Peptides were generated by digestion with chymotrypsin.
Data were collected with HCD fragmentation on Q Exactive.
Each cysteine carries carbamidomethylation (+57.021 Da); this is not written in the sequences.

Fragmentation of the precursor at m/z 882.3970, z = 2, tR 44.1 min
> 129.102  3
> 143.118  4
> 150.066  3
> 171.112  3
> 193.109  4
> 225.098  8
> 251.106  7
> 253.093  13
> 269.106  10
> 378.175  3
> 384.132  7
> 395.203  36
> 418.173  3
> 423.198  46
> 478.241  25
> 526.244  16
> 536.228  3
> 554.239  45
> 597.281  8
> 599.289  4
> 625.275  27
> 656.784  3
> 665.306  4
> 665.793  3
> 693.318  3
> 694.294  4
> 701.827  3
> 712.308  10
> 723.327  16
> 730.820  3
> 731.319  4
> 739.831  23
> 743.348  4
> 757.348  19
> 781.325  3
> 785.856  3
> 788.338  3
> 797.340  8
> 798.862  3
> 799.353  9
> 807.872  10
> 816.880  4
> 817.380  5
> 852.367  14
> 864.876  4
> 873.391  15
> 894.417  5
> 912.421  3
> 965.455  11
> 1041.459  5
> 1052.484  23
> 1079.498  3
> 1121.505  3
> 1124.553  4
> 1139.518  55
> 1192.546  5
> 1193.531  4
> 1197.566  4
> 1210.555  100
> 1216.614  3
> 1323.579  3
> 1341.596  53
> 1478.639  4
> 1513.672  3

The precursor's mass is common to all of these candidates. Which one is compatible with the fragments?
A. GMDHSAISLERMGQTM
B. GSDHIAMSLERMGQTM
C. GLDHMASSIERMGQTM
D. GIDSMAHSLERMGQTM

Best fit: C

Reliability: very high
Matched peaks:
  143.118 a2
  171.112 b2
  225.098 internal DH-CO
  251.106 y2
  253.093 internal DH
  269.106 internal HM
  384.132 internal DHM
  395.203 a4
  418.173 y4-H2O
  423.198 b4
  526.244 a5
  536.228 b5-H2O
  554.239 b5
  597.281 a6
  599.289 b11^2
  625.275 b6
  693.318 b13^2
  694.294 b7-H2O
  712.308 b7
  723.327 y6
  730.820 y13-H2O^2
  731.319 y13-NH3^2
  739.831 y13^2
  757.348 b14^2
  781.325 b8-H2O
  788.338 y14-H2O^2
  797.340 y14^2
  798.862 b15-H2O^2
  807.872 b15^2
  852.367 y7
  873.391 parent-H2O^2
  894.417 b9-H2O
  912.421 b9
  965.455 y8
  1041.459 b10
  1052.484 y9
  1121.505 y10-H2O
  1139.518 y10
  1192.546 y11-H2O
  1193.531 y11-NH3
  1197.566 b11
  1210.555 y11
  1323.579 y12-H2O
  1341.596 y12